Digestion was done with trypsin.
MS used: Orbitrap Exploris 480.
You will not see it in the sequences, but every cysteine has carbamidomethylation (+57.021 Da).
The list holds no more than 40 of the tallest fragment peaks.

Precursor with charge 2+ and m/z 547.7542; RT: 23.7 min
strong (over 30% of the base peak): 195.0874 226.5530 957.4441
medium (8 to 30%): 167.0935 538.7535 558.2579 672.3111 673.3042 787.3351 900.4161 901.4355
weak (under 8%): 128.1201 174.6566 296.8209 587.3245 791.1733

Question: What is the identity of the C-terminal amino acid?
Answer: Tyrosine, symbol Y.

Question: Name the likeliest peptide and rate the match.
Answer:
* HGLDNYRGY (high)

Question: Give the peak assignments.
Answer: 957.4441 y8 | 195.0874 b2 | 900.4161 y7 | 672.3111 y5 | 787.3351 y6 | 167.0935 a2 | 558.2579 y4 | 538.7535 precursor-H2O++

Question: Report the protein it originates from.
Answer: Lysozyme C (LYZ, P00698, Gallus gallus), residues 33 to 41.

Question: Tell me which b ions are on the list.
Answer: b2.

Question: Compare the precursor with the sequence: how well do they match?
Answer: The calculated m/z equals 547.7543; accordingly, the error equals -0.2 ppm.